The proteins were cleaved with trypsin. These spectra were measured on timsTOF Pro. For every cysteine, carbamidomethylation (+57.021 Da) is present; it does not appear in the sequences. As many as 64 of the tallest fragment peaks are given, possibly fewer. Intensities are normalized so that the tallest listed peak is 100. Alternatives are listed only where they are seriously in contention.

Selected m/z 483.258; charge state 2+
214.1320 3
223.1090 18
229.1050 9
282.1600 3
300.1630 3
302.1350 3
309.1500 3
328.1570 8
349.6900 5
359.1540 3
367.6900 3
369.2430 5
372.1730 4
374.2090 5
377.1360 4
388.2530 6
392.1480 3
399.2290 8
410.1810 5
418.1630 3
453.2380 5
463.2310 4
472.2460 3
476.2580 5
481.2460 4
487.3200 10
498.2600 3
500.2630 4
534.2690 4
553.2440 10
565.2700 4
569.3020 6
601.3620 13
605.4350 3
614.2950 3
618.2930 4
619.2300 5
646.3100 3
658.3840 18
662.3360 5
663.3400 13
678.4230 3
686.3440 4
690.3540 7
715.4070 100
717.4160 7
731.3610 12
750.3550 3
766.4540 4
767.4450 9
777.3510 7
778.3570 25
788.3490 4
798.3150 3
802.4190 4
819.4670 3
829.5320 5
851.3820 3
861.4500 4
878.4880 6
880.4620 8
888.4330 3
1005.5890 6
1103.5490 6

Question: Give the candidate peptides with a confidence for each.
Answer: SYGGNVVAAK [confident]

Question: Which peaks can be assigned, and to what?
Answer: y4 at 388.25 | y5 at 487.32 | y6 at 601.36 | y7 at 658.38 | y8 at 715.41 | y8-NH3 2+ at 349.69 | y9-NH3 at 861.45 | a2 at 223.11 | int. GGNV at 328.16